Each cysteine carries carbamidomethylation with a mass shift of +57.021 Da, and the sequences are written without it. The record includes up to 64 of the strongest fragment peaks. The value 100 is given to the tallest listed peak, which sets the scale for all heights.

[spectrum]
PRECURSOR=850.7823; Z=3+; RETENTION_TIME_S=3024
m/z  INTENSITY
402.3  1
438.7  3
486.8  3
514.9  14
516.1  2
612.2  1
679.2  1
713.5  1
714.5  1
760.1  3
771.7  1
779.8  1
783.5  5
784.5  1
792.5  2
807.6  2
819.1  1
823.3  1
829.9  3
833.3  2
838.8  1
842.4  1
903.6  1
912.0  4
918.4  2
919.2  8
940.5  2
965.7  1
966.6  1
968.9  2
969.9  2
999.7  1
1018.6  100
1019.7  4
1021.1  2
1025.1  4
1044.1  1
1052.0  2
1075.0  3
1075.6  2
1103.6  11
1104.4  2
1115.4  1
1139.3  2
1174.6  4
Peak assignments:
| m/z | ion |
|---|---|
| 514.9 | y14+++ |
| 1018.6 | y19++ |
| 1075.0 | y20++ |
| 1103.6 | y21++ |
| 1139.3 | y22++ |
| 760.1 | y22+++ |
| 1174.6 | y23++ |
| 783.5 | y23+++ |
Best hit: AMAAGIPGIQVDGMDMLAVYAVTKK 0.90
Formula: C112H188N28O33S3; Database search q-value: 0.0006; From protein: Pyruvate dehydrogenase E1 component subunit alpha (C8U37_101217, A0A2T5IRE5); Precursor neutral mass: 2549.325 Da

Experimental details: The sample originates from Trichococcus patagoniensis. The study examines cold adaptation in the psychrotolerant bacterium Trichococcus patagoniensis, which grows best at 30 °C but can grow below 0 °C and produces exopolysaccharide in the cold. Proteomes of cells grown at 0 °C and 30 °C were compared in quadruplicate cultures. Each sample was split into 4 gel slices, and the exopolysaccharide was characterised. Sample conditions: strain: DSM 18806T; material: cells; treatment: growth at 0 °C; extract: French press lysate, in-gel tryptic digest; fraction: gel slice c. Enzyme used for proteolysis: trypsin. Mass spectrometer: LTQ Orbitrap. Fragmentation method: CID. Fragments were measured at unit resolution, so match them within 0.5 m/z.